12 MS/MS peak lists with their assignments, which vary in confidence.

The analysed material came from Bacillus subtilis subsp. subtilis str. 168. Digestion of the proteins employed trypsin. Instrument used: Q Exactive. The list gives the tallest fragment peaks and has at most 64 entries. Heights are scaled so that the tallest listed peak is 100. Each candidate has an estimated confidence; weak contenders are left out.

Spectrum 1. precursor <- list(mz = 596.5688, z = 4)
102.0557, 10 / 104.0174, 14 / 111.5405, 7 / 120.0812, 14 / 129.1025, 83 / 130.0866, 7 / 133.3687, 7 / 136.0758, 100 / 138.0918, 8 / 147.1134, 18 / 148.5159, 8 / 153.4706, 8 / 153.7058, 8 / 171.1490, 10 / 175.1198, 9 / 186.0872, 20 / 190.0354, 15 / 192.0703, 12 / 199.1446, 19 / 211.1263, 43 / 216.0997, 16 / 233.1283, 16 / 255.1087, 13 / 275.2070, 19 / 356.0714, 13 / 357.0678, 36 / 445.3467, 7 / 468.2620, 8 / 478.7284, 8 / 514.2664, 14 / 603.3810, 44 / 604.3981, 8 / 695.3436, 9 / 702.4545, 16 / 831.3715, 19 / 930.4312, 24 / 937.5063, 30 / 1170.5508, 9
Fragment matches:
* 147.1134 = y1
* 275.2070 = y2
* 603.3810 = y5
* 702.4545 = y6
* 514.2664 = b4
* 831.3715 = b7
* 930.4312 = b8
* 695.3436 = b12++
* 129.1025 = y1-H2O
* 130.0866 = y1-NH3
* 255.1087 = b2-NH3
* 102.0557 = immonium E
* 136.0758 = immonium Y
ID: DRLEGMEVKPYAQYVSQIKK selected as M+1 [probable]
Modifications: none; Molecular formula: C106H172N28O32S; Calculated mass: 2381.2413 Da; Bonds covered: 8 of 19; Taxon: Bacillus subtilis; Order not shown by the fragments: D1-E4, G5-E7, K9-A12, Q13-Y14, S16-I18

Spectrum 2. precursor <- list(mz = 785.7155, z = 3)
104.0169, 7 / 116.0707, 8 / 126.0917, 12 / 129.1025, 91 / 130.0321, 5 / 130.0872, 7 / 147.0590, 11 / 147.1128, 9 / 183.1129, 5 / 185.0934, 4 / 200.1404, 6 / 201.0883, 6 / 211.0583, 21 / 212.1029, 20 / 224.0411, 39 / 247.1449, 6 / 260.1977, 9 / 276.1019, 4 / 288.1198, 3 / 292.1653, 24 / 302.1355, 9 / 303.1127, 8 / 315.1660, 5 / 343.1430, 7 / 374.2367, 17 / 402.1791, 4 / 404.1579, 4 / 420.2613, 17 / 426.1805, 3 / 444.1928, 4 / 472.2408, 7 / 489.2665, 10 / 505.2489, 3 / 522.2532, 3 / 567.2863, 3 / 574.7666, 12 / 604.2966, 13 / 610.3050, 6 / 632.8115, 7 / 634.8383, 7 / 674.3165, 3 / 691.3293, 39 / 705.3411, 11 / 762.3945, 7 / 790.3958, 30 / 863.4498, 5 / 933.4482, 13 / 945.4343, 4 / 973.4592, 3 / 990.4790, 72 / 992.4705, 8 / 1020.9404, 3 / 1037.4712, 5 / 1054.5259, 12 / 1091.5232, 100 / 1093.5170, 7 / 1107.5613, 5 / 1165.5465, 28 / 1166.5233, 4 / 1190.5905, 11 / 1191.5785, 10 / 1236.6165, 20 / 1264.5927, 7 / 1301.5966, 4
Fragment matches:
* 147.1128 = y1
* 260.1977 = y2
* 374.2367 = y3
* 489.2665 = y4
* 604.2966 = y5
* 691.3293 = y6
* 790.3958 = y7
* 933.4482 = y8
* 990.4790 = y9
* 1091.5232 = y10
* 1190.5905 = y11
* 292.1653 = b2
* 420.2613 = b3
* 762.3945 = b6
* 863.4498 = b7
* 1037.4712 = b8
* 1165.5465 = b9
* 632.8115 = b10++
* 129.1025 = y1-H2O
* 130.0872 = y1-NH3
* 472.2408 = y4-NH3
* 973.4592 = y9-NH3
* 574.7666 = b9-NH3++
* 201.0883 = int GE[+14.0157]
* 212.1029 = int PN
* 276.1019 = int TC[+71.0371]
* 302.1355 = int TGE[+14.0157]
* 303.1127 = int C[+71.0371]Q
* 343.1430 = int PNM
* 402.1791 = int C[+71.0371]QV
* 404.1579 = int TC[+71.0371]Q
* 444.1928 = int PNMT
ID: KYKPNMTC[+71.0371]QVTGE[+14.0157]VSDDNLK [uncertain]

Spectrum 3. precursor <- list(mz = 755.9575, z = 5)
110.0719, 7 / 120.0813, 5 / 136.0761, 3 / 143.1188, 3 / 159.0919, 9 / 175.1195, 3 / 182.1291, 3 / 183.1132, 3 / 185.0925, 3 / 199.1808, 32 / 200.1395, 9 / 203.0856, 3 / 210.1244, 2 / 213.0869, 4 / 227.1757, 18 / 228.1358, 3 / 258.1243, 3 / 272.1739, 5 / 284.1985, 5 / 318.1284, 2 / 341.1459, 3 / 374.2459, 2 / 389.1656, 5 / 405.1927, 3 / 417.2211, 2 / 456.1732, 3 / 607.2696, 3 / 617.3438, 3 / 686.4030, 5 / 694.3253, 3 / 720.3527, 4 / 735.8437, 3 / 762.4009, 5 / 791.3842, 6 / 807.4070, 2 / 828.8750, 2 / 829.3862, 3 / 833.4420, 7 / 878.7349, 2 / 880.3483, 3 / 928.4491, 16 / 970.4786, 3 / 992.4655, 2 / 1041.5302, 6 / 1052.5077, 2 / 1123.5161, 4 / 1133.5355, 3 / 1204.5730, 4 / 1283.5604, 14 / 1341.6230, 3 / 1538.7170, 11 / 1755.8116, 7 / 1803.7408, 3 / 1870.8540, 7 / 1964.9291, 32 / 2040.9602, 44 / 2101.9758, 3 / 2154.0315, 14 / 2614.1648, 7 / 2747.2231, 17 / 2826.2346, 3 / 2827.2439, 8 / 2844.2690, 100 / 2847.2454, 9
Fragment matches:
* 175.1195 = y1
* 272.1739 = y2
* 617.3438 = y5
* 791.3842 = y6
* 928.4491 = y7
* 1041.5302 = y8
* 1538.7170 = y11
* 1964.9291 = y15
* 2101.9758 = y16
* 1123.5161 = y18++
* 2747.2231 = y22
* 2844.2690 = y23
* 227.1757 = b2
* 374.2459 = b3
* 762.4009 = b6
* 833.4420 = b7
* 2614.1648 = y21-H2O
* 2826.2346 = y23-H2O
* 2827.2439 = y23-NH3
* 199.1808 = a2
* 185.0925 = int PD-CO
* 203.0856 = int MA
* 213.0869 = int PD
* 258.1243 = int AW
* 318.1284 = int WM
* 341.1459 = int PDQ
* 389.1656 = int AWM
* 405.1927 = int FAW
* 456.1732 = int PDQD
* 110.0719 = immonium H
* 120.0813 = immonium F
* 159.0919 = immonium W
ID: ILFAWMAVPDQDE[+14.0157]GSHPTIDC[+71.0371]HWIHC[+71.0371]MTLPR [outside chance]; ILFAWMAVPDQD[+14.0157]EGSHPTIDC[+71.0371]HWIHC[+71.0371]MTLPR [outside chance]; ILFAWMAVPD[+14.0157]QDEGSHPTIDC[+71.0371]HWIHC[+71.0371]MTLPR [outside chance]
The site of the modification is ambiguous.

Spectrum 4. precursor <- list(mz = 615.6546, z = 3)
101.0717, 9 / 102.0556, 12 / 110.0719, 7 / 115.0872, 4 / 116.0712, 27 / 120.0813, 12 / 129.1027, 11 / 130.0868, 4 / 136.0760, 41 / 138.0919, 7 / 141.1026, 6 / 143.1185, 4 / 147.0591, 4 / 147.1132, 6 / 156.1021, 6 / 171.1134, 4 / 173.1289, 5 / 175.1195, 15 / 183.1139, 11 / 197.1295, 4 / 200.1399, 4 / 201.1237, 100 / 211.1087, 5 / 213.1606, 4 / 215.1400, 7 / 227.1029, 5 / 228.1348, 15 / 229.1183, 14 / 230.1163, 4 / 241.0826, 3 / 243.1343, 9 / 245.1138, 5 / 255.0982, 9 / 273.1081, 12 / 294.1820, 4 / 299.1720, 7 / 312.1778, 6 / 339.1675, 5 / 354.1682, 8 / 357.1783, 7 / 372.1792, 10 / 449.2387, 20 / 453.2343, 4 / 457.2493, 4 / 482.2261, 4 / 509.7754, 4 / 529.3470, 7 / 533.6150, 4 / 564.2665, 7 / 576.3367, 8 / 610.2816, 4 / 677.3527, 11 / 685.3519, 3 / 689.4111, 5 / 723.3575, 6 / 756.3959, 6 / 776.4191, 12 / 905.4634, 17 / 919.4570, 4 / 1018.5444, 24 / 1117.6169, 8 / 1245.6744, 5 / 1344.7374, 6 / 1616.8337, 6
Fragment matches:
* 175.1195 = y1
* 312.1778 = y2
* 449.2387 = y3
* 564.2665 = y4
* 677.3527 = y5
* 776.4191 = y6
* 905.4634 = y7
* 453.2343 = y7++
* 1018.5444 = y8
* 509.7754 = y8++
* 1117.6169 = y9
* 1245.6744 = y10
* 1344.7374 = y11
* 1616.8337 = y13
* 229.1183 = b2
* 372.1792 = b3
* 211.1087 = b2-H2O
* 354.1682 = b3-H2O
* 201.1237 = a2
* 200.1399 = int VQ-CO
* 213.1606 = int VL
* 215.1400 = int LE-CO
* 228.1348 = int VQ
* 243.1343 = int LE
* 245.1138 = int E[Methyl]E-CO
* 255.0982 = int E[Methyl]E-H2O
* 273.1081 = int E[Methyl]E
* 339.1675 = int EVQ-H2O
* 357.1783 = int EVQ
* 101.0717 = immonium Q
* 102.0556 = immonium E
* 110.0719 = immonium H
ID: DIE[Methyl]EVQVLEVIDHHR [favoured]; D[Methyl]IEEVQVLEVIDHHR [outside chance]
The site of the modification is ambiguous.
Taxon: Bacillus subtilis

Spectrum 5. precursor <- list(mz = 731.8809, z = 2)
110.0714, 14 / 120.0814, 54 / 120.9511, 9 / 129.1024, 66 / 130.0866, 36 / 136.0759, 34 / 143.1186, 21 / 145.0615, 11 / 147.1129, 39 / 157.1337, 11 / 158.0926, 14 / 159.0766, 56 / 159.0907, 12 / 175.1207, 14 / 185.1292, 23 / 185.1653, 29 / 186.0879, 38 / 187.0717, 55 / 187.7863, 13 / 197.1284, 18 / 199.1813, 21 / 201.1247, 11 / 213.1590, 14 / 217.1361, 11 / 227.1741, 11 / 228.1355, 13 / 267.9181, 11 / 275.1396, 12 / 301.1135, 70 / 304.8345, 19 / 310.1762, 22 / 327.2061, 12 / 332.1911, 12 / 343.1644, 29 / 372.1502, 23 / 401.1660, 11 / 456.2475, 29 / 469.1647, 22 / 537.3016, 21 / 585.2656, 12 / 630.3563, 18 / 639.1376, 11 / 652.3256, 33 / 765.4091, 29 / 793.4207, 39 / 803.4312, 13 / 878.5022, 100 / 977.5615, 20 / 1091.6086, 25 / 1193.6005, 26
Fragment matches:
* 147.1129 = y1
* 310.1762 = y2
* 537.3016 = y4
* 652.3256 = y5
* 765.4091 = y6
* 878.5022 = y7
* 977.5615 = y8
* 1091.6086 = y9
* 187.0717 = b2
* 301.1135 = b3
* 372.1502 = b4
* 585.2656 = b6
* 129.1024 = y1-H2O
* 130.0866 = y1-NH3
* 469.1647 = b5-NH3
* 793.4207 = b8-H2O
* 159.0766 = a2
* 158.0926 = int AN-CO
* 185.1653 = int VI-CO
* 186.0879 = int AN
* 199.1813 = int IL-CO
* 213.1590 = int VI
* 227.1741 = int IL
* 228.1355 = int NL
* 456.2475 = int ILN[Deamidated]N
* 136.0759 = immonium Y
ID: DANANVILN[Deamidated]NLYK [probable]
Modifications: deamidation on N9; Molecular formula: C64H103N17O22; Calculated mass: 1461.7464 Da; Precursor mass error: +0.6 ppm; Bonds covered: 10 of 12; Taxon: Bacillus subtilis; Order not shown by the fragments: D1-A2, N10-L11

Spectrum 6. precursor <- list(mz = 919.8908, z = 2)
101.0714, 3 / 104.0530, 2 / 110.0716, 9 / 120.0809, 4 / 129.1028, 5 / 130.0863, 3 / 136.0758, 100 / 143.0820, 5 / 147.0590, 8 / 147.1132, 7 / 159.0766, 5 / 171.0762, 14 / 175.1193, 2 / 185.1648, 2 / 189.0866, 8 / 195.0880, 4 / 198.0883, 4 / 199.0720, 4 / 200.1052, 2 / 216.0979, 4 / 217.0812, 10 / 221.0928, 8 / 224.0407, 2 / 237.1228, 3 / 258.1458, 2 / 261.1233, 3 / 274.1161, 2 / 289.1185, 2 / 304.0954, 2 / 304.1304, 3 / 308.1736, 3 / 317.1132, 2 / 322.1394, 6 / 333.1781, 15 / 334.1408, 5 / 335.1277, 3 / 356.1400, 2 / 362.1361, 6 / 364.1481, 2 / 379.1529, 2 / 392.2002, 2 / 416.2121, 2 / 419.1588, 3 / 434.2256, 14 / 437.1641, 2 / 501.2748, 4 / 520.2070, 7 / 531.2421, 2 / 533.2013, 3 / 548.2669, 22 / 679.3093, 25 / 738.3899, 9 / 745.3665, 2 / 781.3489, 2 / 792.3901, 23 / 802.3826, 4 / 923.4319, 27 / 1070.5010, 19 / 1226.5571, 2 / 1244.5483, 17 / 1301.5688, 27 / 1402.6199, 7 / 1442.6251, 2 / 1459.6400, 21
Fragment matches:
* 147.1132 = y1
* 333.1781 = y3
* 434.2256 = y4
* 548.2669 = y5
* 679.3093 = y6
* 792.3901 = y7
* 923.4319 = y8
* 1070.5010 = y9
* 1244.5483 = y10
* 1301.5688 = y11
* 1402.6199 = y12
* 1459.6400 = y13
* 217.0812 = b2
* 437.1641 = b4
* 129.1028 = y1-H2O
* 130.0863 = y1-NH3
* 258.1458 = y2-H2O
* 416.2121 = y4-H2O
* 531.2421 = y5-NH3
* 1442.6251 = y13-NH3
* 199.0720 = b2-H2O
* 362.1361 = b3-H2O
* 419.1588 = b4-H2O
* 520.2070 = b5-H2O
* 189.0866 = a2
* 159.0766 = int GT
* 198.0883 = int NT-H2O
* 216.0979 = int NT
* 221.0928 = int YG
* 304.1304 = int TYG-H2O
* 322.1394 = int TYG
* 392.2002 = int FML
* 104.0530 = immonium M
* 120.0809 = immonium F
* 136.0758 = immonium Y
ID: N[+0.9840]TYGTGC[+71.0371]FMLMNTGEK [probable]
Taxon: Bacillus subtilis

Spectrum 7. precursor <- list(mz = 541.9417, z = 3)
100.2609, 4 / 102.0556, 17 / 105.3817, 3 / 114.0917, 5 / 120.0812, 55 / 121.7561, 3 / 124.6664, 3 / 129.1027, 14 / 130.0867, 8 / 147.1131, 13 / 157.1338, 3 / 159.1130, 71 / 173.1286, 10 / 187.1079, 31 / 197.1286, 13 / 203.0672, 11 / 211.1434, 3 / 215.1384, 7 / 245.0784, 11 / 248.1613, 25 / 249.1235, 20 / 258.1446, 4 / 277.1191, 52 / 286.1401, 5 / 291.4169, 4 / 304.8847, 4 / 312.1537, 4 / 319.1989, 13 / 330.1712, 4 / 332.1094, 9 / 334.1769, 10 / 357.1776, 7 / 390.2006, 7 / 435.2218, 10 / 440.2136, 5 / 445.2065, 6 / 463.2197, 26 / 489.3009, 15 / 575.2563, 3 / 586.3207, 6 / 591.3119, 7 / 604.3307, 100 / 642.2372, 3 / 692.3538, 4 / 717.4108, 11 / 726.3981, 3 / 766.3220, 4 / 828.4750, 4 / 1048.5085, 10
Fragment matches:
* 147.1131 = y1
* 248.1613 = y2
* 319.1989 = y3
* 489.3009 = y5
* 604.3307 = y6
* 717.4108 = y7
* 1048.5085 = y10
* 187.1079 = b2
* 334.1769 = b3
* 463.2197 = b4
* 129.1027 = y1-H2O
* 130.0867 = y1-NH3
* 586.3207 = y6-H2O
* 445.2065 = b4-H2O
* 159.1130 = a2
* 435.2218 = a4
* 203.0672 = int SD
* 245.0784 = int DE
* 249.1235 = int FE-CO
* 277.1191 = int FE
* 286.1401 = int IN[Deamidated]G
* 332.1094 = int SDE
* 357.1776 = int N[Deamidated]GLA
* 390.2006 = int FEI
* 102.0556 = immonium E
* 120.0812 = immonium F
ID: SVFEISDEIN[Deamidated]GLATK [secure]
Modifications: deamidation on N10; Molecular formula: C71H114N16O27; Calculated mass: 1622.8039 Da; Precursor mass error: -0.4 ppm; Bonds covered: 10 of 14; Taxon: Bacillus subtilis; Order not shown by the fragments: S1-V2, S6-E8, G11-L12

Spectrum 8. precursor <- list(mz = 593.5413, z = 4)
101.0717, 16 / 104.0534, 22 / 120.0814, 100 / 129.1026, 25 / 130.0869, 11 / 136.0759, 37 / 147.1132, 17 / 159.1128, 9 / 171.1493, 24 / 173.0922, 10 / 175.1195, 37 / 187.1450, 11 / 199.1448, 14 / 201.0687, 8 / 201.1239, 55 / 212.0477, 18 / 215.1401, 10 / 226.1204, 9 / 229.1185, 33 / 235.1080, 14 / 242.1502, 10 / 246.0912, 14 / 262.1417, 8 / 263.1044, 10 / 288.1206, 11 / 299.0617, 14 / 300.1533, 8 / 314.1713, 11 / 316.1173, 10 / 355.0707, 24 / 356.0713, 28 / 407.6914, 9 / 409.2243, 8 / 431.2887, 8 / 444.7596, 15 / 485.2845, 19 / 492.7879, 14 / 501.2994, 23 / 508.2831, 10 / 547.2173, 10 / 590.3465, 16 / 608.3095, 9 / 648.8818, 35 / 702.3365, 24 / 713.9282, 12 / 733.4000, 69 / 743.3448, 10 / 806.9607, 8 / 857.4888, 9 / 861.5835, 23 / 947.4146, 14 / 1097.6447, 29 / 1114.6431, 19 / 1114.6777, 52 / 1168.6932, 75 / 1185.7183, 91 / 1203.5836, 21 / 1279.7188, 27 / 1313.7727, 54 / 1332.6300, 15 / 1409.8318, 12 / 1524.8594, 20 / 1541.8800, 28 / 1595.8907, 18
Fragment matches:
* 147.1132 = y1
* 262.1417 = y2
* 1203.5836 = y9
* 1332.6300 = y10
* 702.3365 = y11++
* 199.1448 = b2
* 314.1713 = b3
* 608.3095 = b5
* 129.1026 = y1-H2O
* 130.0869 = y1-NH3
* 171.1493 = a2
* 120.0814 = immonium F
* 136.0759 = immonium Y
ID: VVDFFVNFAEAC[+71.0371]FTR[+0.9840]YKDK [outside chance]

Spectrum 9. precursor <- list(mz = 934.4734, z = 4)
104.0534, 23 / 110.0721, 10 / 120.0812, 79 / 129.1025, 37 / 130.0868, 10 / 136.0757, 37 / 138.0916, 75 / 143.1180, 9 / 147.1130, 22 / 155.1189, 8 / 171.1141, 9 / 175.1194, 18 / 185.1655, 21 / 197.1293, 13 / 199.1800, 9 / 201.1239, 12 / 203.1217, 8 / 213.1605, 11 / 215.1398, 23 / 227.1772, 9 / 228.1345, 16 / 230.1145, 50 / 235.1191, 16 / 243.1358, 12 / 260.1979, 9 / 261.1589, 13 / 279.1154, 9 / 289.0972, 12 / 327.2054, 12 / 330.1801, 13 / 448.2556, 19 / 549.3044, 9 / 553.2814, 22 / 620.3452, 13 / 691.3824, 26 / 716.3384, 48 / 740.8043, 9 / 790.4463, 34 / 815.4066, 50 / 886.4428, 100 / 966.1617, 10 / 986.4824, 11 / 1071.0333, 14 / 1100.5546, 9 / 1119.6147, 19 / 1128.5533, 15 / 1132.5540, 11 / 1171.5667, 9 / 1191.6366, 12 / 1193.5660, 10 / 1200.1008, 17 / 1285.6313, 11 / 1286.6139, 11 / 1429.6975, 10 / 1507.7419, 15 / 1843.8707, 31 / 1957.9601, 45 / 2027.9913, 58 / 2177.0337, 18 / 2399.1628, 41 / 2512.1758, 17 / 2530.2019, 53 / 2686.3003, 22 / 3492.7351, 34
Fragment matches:
* 175.1194 = y1
* 553.2814 = y4
* 716.3384 = y5
* 815.4066 = y6
* 886.4428 = y7
* 1285.6313 = y11
* 1843.8707 = y16
* 2027.9913 = y18
* 1071.0333 = y19++
* 1171.5667 = y21++
* 2399.1628 = y22
* 1200.1008 = y22++
* 2530.2019 = y23
* 2686.3003 = y25
* 279.1154 = b2
* 2512.1758 = y23-H2O
* 143.1180 = int IG-CO
* 171.1141 = int IG
* 185.1655 = int VI-CO
* 197.1293 = int TI-H2O
* 213.1605 = int VI
* 215.1398 = int TI
* 228.1345 = int NI
* 104.0534 = immonium M
* 120.0812 = immonium F
* 136.0757 = immonium Y
ID: MFNTIGVIGLGVMGSNIALNMANKGENVAVYNYTR selected as M+3 [favoured]; MFN[Deamidated]TIGVIGLGVMGSNIALNMANKGENVAVYNYTR selected as M+2 [outside chance]
The 1 Da shift has two readings: isotope or deamidation.
Taxon: Bacillus subtilis

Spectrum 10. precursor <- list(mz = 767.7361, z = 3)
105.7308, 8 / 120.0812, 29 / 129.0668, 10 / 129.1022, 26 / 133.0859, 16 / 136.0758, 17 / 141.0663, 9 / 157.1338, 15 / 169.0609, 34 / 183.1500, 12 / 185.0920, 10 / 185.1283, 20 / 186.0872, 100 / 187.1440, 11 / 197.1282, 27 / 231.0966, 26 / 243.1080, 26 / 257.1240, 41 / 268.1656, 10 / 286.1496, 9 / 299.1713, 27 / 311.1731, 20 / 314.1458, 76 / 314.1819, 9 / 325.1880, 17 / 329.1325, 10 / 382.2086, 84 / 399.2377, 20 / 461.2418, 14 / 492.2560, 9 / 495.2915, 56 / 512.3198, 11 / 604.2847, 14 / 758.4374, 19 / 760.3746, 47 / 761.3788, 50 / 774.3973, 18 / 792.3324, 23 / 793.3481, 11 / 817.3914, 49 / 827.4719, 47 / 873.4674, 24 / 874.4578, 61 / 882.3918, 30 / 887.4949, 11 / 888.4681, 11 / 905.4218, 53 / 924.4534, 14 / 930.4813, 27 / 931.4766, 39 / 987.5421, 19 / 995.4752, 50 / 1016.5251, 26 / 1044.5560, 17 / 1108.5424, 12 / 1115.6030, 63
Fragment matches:
* 887.4949 = y7
* 1016.5251 = y8
* 1115.6030 = y9
* 186.0872 = b2
* 257.1240 = b3
* 129.1022 = y1-H2O
* 169.0609 = b2-NH3
ID: GQATITEIDGTVVEINE[Methyl]VRDK [outside chance]; GQATITEIDGTVVEINEVR[Methyl]DK [outside chance]; GQATITEIDGTVVEINEVRD[Methyl]K [outside chance]
The site of the modification is ambiguous.

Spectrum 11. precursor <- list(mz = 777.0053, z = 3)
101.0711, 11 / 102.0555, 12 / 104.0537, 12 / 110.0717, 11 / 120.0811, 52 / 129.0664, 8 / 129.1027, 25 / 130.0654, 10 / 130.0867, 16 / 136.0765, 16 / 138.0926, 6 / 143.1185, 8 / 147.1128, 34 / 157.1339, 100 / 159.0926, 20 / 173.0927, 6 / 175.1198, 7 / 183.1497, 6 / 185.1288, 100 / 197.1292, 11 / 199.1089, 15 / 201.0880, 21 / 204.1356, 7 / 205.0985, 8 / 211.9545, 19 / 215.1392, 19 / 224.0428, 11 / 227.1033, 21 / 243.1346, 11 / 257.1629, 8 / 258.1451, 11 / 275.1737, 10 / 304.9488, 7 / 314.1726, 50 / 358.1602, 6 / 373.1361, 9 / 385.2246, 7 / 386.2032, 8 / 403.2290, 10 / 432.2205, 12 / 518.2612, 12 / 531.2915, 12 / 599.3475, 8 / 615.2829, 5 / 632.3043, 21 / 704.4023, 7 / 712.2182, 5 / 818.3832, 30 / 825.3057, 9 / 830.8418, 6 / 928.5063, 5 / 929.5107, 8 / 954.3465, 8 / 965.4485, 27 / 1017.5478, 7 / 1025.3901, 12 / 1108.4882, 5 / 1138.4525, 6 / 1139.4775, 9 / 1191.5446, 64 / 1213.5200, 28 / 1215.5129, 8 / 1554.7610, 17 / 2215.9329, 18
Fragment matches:
* 147.1128 = y1
* 275.1737 = y2
* 403.2290 = y3
* 518.2612 = y4
* 632.3043 = y5
* 818.3832 = y6
* 965.4485 = y7
* 1191.5446 = y9
* 2215.9329 = y18
* 185.1288 = b2
* 314.1726 = b3
* 1138.4525 = b10
* 129.1027 = y1-H2O
* 130.0867 = y1-NH3
* 257.1629 = y2-H2O
* 258.1451 = y2-NH3
* 386.2032 = y3-NH3
* 615.2829 = y5-NH3
* 157.1339 = a2
* 173.0927 = int AE-CO
* 199.1089 = int PE-CO
* 201.0880 = int AE
* 215.1392 = int EL-CO
* 227.1033 = int PE
* 243.1346 = int EL
* 101.0711 = immonium Q
* 102.0555 = immonium E
* 104.0537 = immonium M
* 120.0811 = immonium F
* 159.0926 = immonium W
ID: IAELDEQMADPEFWNDQQK with a sodium ion in place of a proton (+21.982 Da); the site is not settled [probable]
Taxon: Bacillus subtilis

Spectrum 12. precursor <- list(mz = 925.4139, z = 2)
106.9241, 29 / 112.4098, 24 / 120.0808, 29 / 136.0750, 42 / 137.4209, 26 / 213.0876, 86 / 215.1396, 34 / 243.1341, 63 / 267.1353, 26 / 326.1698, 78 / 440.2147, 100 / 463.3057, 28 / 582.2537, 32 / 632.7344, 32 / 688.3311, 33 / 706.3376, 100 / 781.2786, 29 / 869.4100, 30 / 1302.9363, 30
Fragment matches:
* 267.1353 = y2
* 706.3376 = y6
* 869.4100 = y7
* 243.1341 = b2
* 688.3311 = y6-H2O
* 215.1396 = a2
* 213.0876 = int PD
* 326.1698 = int PDL
* 440.2147 = int YLY
* 120.0808 = immonium F
* 136.0750 = immonium Y
ID: IEESDMYLYPDLNTF [probable]
Modifications: none; Molecular formula: C84H120N16O29S; Calculated mass: 1848.8128 Da; Precursor mass error: +0.3 ppm; Bonds covered: 4 of 14; Taxon: Bacillus subtilis; Order not shown by the fragments: I1-E2, E3-L8, P10-N13, T14-F15